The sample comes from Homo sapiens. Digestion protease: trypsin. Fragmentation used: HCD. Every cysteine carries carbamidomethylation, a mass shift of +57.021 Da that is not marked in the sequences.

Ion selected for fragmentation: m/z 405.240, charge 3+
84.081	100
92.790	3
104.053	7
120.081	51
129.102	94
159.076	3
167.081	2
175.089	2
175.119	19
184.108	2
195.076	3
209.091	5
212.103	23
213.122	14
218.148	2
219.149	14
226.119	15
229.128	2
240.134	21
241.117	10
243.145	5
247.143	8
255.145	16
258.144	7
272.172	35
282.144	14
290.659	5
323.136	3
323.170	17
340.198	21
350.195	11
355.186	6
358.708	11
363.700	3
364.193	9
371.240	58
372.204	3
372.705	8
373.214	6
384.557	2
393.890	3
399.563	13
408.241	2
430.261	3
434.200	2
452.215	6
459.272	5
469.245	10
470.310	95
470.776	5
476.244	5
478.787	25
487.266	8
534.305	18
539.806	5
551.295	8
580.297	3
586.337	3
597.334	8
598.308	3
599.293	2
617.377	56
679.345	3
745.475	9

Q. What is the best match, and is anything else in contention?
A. KEPNKFVVPR - 99%

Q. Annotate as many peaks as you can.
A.
y1 175.119
y2 272.172
y3 371.240
y4 470.310
y5 617.377
y6 745.475
y7++ 430.261
y8++ 478.787
b2 258.144
b4 469.245
b5 597.334
b6++ 372.705
y2-NH3 255.145
y9-H2O++ 534.305
b2-H2O 240.134
b2-NH3 241.117
b4-NH3 452.215
b4-H2O++ 226.119
b5-NH3++ 290.659
b6-H2O++ 363.700
b6-NH3++ 364.193
precursor-NH3+++ 399.563
int. PN-CO 184.108
int. PN 212.103
int. FV-CO 219.149
int. NK 243.145
int. FV 247.143
int. PNK 340.198
int. PNKF 487.266
int. PNKFV 586.337
K-NH3 immonium 84.081
F immonium 120.081

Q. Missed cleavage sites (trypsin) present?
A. The sequence shows 2: after K1 and K5.

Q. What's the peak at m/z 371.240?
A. mz=371.240; ion=y3; description=the last 3 residues (VPR), charge 1+

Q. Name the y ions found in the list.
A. y1, y2, y3, y4, y5, y6, y7 and y8.